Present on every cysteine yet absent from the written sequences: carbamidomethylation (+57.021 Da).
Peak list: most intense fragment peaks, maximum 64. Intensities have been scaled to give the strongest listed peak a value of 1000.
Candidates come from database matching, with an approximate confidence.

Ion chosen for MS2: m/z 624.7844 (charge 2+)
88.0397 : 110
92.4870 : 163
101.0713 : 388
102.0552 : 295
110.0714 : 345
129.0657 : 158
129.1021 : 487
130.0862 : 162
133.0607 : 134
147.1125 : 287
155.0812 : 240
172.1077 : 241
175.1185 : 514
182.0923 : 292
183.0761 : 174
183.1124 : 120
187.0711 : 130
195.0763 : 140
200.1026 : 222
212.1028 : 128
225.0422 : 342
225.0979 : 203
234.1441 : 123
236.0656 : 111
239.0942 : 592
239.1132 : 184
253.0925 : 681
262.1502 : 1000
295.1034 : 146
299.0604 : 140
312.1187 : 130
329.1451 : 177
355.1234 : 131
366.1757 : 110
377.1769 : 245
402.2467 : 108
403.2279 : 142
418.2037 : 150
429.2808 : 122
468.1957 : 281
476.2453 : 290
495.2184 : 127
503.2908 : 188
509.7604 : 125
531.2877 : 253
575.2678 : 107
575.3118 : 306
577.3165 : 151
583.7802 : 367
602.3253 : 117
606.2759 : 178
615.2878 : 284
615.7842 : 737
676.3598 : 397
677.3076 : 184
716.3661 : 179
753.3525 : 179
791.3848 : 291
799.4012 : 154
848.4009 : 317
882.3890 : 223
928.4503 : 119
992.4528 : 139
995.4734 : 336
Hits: {"QQEM[+15.9949]NALQDR": "firm"}
Formula: C48H81N17O20S | Calculated monoisotopic mass: 1247.5564 Da | Precursor mass error: -1.8 ppm | Matched intensity: 21% | Cleavages seen: 6 of 9 | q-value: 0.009 | From protein: Ribosome binding protein 1a (RRBP1, A0A671YV38) | Protein positions: 417-426 | Taxon: Sparus aurata | Precursor neutral mass: 1247.554 Da | Order taken from the database: E3-M4, Q8-D9
What each peak is: Imm-D (88.04) | a1 (101.07) | Imm-E (102.06) | y1 (175.12) | b2-H2O (239.11) | y3 (418.20) | y4 (531.29) | y5 (602.33) | precursor-H2O 2+ (615.78) | y6 (716.37) | y7-CH4SO (799.40) | y8-CH4SO (928.45) | y8 (992.45)

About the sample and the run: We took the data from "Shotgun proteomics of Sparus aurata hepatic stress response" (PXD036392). The sample was taken from Sparus aurata. Sample details: material: liver; trial: net handling; time: 45 days. The proteins underwent trypsin digestion. Analysis was carried out on Q Exactive.